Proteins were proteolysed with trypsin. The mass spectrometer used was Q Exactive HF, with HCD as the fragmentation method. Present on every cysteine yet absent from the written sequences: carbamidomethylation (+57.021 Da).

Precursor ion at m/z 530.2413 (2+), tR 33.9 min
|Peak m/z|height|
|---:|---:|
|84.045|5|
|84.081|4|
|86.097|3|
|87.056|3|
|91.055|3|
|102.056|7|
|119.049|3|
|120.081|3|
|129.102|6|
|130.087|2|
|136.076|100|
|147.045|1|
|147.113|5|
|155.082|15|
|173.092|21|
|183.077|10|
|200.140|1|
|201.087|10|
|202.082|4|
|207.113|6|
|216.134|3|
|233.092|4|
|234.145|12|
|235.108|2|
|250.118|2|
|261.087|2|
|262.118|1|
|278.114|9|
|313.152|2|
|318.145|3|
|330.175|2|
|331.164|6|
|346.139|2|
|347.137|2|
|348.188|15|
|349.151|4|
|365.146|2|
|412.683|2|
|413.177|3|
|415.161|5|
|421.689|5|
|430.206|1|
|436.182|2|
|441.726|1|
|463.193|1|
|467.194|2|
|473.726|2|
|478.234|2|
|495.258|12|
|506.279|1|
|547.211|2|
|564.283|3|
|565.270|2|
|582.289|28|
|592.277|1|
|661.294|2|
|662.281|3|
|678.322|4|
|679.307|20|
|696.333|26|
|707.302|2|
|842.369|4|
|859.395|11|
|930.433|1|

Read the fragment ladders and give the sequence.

The precursor ion (m/z 530.2413, charge 2+) has a neutral mass of 1058.468 Da.

Stepping through the y ions from the C-terminus, beginning from water plus a proton (19.018):
y1 147.113: +128.095 = K
y2 234.145: +87.032 = S
y3 348.188: +114.043 = N
y4 495.258: +147.070 = F
y5 582.289: +87.031 = S
y6 696.333: +114.044 = N
y7 859.395: +163.062 = Y
y8 930.433: +71.038 = A
From the final y ion to the whole peptide (MH+): 129.04 = E

Matched peptide: EAYNSFNSK. Calculated mass: 1058.467 Da.

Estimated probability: 99%
Fragment assignments:
  84.045 imm. E-H2O
  84.081 imm. K-NH3
  87.056 imm. N
  102.056 a1
  120.081 imm. F
  129.102 y1-H2O
  130.087 y1-NH3
  136.076 imm. Y
  147.113 y1
  173.092 a2
  183.077 b2-H2O
  201.087 b2
  202.082 internal NS
  207.113 internal AY-CO
  216.134 y2-H2O
  234.145 y2
  235.108 internal AY
  250.118 internal YN-CO
  262.118 internal FN
  278.114 internal YN
  330.175 y3-H2O
  331.164 y3-NH3
  346.139 b3-H2O
  347.137 internal YNS-H2O
  348.188 y3
  349.151 internal AYN
  365.146 internal YNS
  421.689 y7-NH3^2
  430.206 y7^2
  436.182 internal AYNS
  463.193 internal NSFN
  478.234 y4-NH3
  495.258 y4
  547.211 b5-H2O
  564.283 y5-H2O
  582.289 y5
  678.322 y6-H2O
  679.307 y6-NH3
  696.333 y6
  842.369 y7-NH3
  859.395 y7
  930.433 y8